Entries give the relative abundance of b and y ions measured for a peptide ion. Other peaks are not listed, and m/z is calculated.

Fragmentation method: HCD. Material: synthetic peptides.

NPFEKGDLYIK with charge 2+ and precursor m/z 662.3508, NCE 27
147.113 71 y1
260.197 59 y2
423.260 27 y3
451.224 5 b8++
532.756 25 b9++
536.344 56 y4
556.803 6 y9++
589.298 5 b10++
605.329 55 y10++
616.309 40 b5
651.371 7 y5
673.330 4 b6
708.393 62 y6
788.357 44 b7
901.441 41 b8
1064.505 100 b9
1177.589 55 b10

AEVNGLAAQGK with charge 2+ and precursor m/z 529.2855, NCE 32
147.113 2 y1
201.087 100 b2
204.134 14 y2
300.155 10 b3
332.193 15 y3
379.711 1 y8++
403.230 25 y4
414.198 2 b4
429.246 2 y9++
471.220 2 b5
474.267 46 y5
587.351 11 y6
644.373 45 y7
758.416 61 y8
857.484 33 y9

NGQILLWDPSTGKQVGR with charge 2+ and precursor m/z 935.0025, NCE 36
172.072 3 b2
175.119 1 y1
232.140 2 y2
300.130 33 b3
331.209 1 y3
413.214 15 b4
465.262 2 y9++
526.298 5 b5
644.384 1 y6
745.432 1 y7
929.516 100 y9
1044.543 12 y10
1230.623 12 y11
1343.707 7 y12
1456.791 4 y13

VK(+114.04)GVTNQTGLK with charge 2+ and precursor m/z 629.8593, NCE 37
147.113 18 y1
260.197 3 y2
317.218 15 y3
342.214 8 b2
399.235 11 b3
418.266 24 y4
546.325 8 y5
580.325 12 y10++
660.367 18 y6
761.415 36 y7
860.484 12 y8
917.505 100 y9
1159.643 6 y10

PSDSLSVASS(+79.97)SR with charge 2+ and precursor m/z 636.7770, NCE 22
175.119 14 y1
185.092 20 b2
262.151 32 y2
300.119 40 b3
387.151 33 b4
429.149 11 y3
500.235 64 b5
516.181 22 y4
587.219 63 y5
686.287 45 y6
757.373 31 b8
773.319 100 y7
886.403 23 y8
973.435 30 y9
1088.462 28 y10
1175.494 24 y11

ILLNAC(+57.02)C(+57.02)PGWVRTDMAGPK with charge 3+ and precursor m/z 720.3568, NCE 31
147.113 5 y1
227.175 89 b2
244.166 22 y2
301.187 23 y3
340.259 6 b3
372.224 9 y4
454.302 1 b4
487.758 4 y9++
503.265 18 y5
525.340 2 b5
580.798 2 y10++
609.308 1 y11++
657.835 46 y12++
719.339 4 y7
720.866 20 b12++
737.850 35 y13++
817.865 57 y14++
853.384 61 y15++
875.440 5 y8
910.405 100 y16++
958.452 17 b17++
966.948 82 y17++
974.509 7 y9
1023.490 13 y18++
1217.609 4 y11
1314.662 20 y12
1474.693 2 y13

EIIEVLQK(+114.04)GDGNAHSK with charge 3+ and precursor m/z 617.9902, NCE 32
147.113 8 y1
234.145 24 y2
243.134 100 b2
307.156 2 y6++
356.218 6 b3
371.204 26 y3
393.180 2 y8++
442.241 10 y4
485.261 8 b4
514.249 31 y9++
556.284 4 y5
578.279 22 y10++
584.329 5 b5
613.305 35 y6
634.821 66 y11++
684.355 41 y12++
728.332 16 y7
748.876 44 y13++
785.354 100 y8
805.418 32 y14++
825.472 4 b7
1027.492 52 y9
1155.550 13 y10
1268.634 12 y11
1367.703 3 y12